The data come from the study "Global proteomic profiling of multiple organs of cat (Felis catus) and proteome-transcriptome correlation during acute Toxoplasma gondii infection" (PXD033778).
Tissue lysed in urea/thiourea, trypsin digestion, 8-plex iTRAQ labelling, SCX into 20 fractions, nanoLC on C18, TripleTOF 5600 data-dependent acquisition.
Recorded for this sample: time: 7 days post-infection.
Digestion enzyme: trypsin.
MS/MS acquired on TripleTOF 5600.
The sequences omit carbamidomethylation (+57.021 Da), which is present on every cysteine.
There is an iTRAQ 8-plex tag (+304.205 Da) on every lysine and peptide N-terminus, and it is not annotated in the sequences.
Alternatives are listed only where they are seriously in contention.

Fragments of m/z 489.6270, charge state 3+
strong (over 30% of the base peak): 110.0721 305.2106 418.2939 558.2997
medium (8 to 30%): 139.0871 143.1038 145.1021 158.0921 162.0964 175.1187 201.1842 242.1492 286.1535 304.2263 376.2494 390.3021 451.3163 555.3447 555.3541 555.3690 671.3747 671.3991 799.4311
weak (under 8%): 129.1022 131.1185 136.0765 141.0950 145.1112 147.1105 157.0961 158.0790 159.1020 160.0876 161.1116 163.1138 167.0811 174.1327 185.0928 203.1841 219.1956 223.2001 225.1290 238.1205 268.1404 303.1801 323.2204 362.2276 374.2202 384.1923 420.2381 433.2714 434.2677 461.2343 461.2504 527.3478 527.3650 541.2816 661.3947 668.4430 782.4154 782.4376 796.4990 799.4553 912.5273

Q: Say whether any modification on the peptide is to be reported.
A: No.

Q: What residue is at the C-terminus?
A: R, that is, arginine.

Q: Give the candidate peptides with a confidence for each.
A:
#1 LHLQLPSAQR (very strong, 99%)

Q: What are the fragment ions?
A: 110.0721 Imm-H | 157.0961 int. PS-28 | 158.0921 y1-17 | 167.0811 int. PS-18 | 175.1187 y1 | 185.0928 int. PS | 242.1492 int. LQ | 286.1535 y2-17 | 303.1801 y2 | 305.2106 intact tag | 374.2202 y3 | 390.3021 a1 | 418.2939 b1 | 461.2504 y4 | 527.3650 a2 | 541.2816 y5-17 | 555.3541 b2 | 558.2997 y5 | 668.4430 b3 | 671.3747 y6 | 782.4154 y7-17 | 796.4990 b4 | 799.4311 y7 | 912.5273 y8

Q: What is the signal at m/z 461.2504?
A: The ion at m/z 461.2504 is y4, corresponding to the last 4 residues (SAQR), charge 1+.

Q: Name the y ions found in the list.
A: y1, y2, y3, y4, y5, y6, y7 and y8.

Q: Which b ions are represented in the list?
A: b1, b2, b3 and b4.

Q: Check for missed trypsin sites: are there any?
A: Count: 0.